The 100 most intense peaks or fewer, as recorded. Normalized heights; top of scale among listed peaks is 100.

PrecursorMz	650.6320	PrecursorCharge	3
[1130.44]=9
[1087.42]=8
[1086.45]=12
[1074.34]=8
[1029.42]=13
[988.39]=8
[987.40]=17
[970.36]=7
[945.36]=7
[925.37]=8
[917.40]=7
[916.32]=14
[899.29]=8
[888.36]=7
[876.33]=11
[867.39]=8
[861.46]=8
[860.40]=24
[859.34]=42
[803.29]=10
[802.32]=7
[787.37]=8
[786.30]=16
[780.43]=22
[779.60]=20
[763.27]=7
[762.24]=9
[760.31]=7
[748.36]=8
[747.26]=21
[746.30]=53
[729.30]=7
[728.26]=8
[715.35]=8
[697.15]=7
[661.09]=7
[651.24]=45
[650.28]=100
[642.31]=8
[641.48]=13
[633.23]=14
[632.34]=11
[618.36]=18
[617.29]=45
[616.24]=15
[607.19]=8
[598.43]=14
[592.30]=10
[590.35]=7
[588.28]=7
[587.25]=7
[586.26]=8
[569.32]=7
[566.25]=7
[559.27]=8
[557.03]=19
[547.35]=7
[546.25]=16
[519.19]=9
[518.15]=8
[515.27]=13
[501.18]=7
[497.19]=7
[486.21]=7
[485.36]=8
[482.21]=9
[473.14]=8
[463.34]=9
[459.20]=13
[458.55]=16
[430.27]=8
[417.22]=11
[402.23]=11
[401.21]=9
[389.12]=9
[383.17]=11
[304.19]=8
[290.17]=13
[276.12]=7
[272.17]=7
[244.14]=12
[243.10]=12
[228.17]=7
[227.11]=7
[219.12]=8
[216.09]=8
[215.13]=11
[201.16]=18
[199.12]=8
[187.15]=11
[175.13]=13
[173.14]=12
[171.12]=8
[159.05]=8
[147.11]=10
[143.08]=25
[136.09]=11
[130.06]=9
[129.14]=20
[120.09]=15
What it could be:
- AAM(ox)VEDENSQLEAEIER - very high, 99%
Molecular formula: C78H128N22O34S
Theoretical neutral mass: 1948.8684 Da
Intensity explained: 31%
Bond coverage: 15 of 16
Assignments: 175.13 y(1) +R | 304.19 y(2) +E | 417.22 y(3) +I | 546.25 y(4) +E | 617.29 y(5) +A | 746.30 y(6) +E | 859.34 y(7) +L | 987.40 y(8) +Q | 143.08 b(2) +AA | 290.17 b(3) +M(ox) | 389.12 b(4) +V | 518.15 b(5) +E | 633.23 b(6) +D | 762.24 b(7) +E | 876.33 b(8) +N | 482.21 b(9)²⁺ +S | 888.36 b(16)²⁺ | 945.36 b(9)-H2O | 547.35 y(4)+i | 618.36 y(5)+i | 747.26 y(6)+i | 860.40 y(7)+i | 988.39 y(8)+i

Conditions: The material is from Exaiptasia diaphana. Experimental condition: material: host tissue fraction (symbionts removed). The protease used was trypsin. Run on Orbitrap Fusion Lumos, fragmented with HCD. MS2 resolution: low (0.5 m/z tolerance).